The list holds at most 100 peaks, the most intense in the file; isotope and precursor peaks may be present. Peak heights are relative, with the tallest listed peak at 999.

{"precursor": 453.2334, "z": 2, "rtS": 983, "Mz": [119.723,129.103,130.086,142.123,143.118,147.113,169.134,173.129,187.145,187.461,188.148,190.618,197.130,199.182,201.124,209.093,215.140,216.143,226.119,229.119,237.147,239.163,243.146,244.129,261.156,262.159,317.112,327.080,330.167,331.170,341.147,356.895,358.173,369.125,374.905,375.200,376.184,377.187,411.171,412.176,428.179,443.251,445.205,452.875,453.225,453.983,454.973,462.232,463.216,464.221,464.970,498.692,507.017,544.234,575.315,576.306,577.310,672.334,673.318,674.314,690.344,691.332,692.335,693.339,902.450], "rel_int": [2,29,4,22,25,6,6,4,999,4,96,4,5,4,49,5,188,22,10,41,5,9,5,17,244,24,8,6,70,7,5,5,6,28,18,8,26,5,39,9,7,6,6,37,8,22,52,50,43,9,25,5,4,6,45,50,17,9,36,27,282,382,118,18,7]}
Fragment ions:
y1+ +K: 147.113
y2+ +N: 261.156
y3+ +N[+0.9840]: 376.184
y4+ +S: 463.216
y5+ +L: 576.306
y6+ +D: 691.332
b2+ +TI: 215.140
b3+ +D: 330.167
b4+ +L: 443.251
y1-H2O+: 129.103
y1-NH3+: 130.086
y2-H2O+: 243.146
y2-NH3+: 244.129
y3-H2O+: 358.173
y4-H2O+: 445.205
y6-H2O+: 673.318
b2-H2O+: 197.130
a2+: 187.145
int. LS-CO: 173.129
int. LS: 201.124
int. ID: 229.119
int. SN[+0.9840]N: 317.112
a2+ 13C: 188.148
b2+ 13C: 216.143
y2+ 13C: 262.159
b3+ 13C: 331.170
y3+ 13C: 377.187
y4+ 13C: 464.221
y5+ 13C: 577.310
y6+ 13C: 692.335
y6+ 13C2: 693.339
Candidate: TIDLSN[+0.9840]NK
Estimated confidence: 98%
Monoisotopic mass: 904.4502 Da | Precursor error: +2.3 ppm | Share of listed intensity explained: 76% | Bonds covered: 6 of 7 | Protein match: Leucine-rich repeat-containing protein 57 (LRRC57, Q8N9N7) | Measured neutral mass: 904.452 Da | Stretches of unproven order: T1-I2

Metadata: The biological material was derived from Homo sapiens. Digestion of the proteins employed trypsin. Peptides were fragmented with HCD.